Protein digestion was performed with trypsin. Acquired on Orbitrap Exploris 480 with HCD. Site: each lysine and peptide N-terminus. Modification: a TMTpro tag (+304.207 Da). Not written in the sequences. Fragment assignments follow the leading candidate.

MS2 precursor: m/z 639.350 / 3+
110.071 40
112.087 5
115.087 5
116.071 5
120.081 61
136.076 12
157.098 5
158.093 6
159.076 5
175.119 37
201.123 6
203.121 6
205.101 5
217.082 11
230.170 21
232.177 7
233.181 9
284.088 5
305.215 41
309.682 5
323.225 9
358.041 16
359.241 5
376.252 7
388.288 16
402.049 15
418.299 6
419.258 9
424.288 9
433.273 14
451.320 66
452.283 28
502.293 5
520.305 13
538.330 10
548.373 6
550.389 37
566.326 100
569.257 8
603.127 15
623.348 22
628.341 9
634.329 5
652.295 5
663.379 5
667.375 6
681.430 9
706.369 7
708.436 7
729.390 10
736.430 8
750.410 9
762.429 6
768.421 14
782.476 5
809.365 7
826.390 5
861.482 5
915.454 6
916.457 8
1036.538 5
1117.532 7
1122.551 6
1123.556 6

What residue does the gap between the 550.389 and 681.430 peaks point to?
With a residue mass of 131.040, methionine (M) matches the gap of 131.041.

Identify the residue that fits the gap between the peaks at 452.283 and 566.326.
The two peaks differ by 114.043; this matches asparagine (N), residue mass 114.043.

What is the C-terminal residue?
K, that is, lysine.

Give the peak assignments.
120.081 -> imm. F, 305.215 -> intact tag, 424.288 -> a1, 451.320 -> y1, 452.283 -> b1, 538.330 -> a2, 550.389 -> y2, 566.326 -> b2, 569.257 -> PPTGTD internal, 663.379 -> b3, 681.430 -> y3, 782.476 -> y4, 861.482 -> b5

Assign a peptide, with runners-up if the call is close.
FNPPTGTDTMVK [high]

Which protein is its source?
Nuclear pore complex protein Nup98-Nup96 (NUP98, P52948), residues 164 to 175.